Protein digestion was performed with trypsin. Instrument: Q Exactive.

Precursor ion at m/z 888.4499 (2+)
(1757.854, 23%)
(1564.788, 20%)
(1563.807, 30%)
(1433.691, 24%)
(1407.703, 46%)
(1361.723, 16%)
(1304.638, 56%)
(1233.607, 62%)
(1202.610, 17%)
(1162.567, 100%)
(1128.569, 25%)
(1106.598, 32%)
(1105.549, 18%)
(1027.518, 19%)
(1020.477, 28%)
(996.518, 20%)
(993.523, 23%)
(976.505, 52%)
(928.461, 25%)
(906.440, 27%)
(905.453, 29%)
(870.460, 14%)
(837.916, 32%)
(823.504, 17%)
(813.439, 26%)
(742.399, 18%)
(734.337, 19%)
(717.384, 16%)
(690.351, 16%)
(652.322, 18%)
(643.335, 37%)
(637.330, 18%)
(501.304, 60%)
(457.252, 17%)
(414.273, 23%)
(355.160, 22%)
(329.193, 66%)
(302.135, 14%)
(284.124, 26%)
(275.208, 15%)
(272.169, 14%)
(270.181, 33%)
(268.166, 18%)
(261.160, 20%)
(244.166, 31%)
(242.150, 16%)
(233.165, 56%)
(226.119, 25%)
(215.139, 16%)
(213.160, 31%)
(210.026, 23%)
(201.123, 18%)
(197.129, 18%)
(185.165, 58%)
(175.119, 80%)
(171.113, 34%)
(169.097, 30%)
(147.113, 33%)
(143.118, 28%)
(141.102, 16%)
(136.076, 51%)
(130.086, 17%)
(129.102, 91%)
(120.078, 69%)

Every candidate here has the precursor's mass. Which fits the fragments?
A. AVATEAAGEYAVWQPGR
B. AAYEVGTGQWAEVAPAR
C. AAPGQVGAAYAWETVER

Answer: A
Series b and y, matched ions: 14 for A, 3 for B and 1 for C.

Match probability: 0.90
Ion assignments: 175.12 (y1+) | 329.19 (y3+) | 457.25 (y4+) | 643.34 (y5+) | 742.40 (y6+) | 813.44 (y7+) | 976.51 (y8+) | 1105.55 (y9+) | 1162.57 (y10+) | 1233.61 (y11+) | 1304.64 (y12+) | 1433.69 (y13+) | 171.11 (b2+) | 242.15 (b3+) | 143.12 (a2+) | 284.12 (internal-ATE-H2O) | 302.14 (internal-ATE) | 136.08 (immonium Y)